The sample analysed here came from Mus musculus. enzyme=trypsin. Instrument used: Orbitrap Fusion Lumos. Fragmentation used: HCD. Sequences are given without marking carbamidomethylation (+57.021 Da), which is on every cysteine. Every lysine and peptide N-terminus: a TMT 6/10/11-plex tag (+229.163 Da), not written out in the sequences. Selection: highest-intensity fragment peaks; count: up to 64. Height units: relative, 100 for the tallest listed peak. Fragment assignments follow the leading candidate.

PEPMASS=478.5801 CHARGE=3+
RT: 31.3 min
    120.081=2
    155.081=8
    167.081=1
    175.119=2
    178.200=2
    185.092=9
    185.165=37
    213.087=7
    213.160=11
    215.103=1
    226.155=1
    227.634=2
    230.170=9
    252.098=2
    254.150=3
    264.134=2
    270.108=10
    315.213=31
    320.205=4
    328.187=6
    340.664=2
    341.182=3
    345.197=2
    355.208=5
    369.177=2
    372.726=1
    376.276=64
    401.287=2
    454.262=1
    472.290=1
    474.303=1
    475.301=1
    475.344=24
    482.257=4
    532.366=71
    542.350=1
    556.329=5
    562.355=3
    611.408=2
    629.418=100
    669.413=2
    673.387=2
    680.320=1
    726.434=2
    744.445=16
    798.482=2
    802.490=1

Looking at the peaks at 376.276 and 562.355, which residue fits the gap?
Between the peaks lies a gap of 186.079, matching tryptophan (W), for which the residue mass is 186.079.

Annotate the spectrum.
{"y1": 376.28, "y2": 562.36, "b1": 345.20, "b2": 482.26, "y3-NH3": 673.39, "b4-CH4SO": 680.32, "a2": 454.26, "cleaved tag": 230.17}

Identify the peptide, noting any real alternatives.
DHM(ox)DQWK
Assignment confidence: secure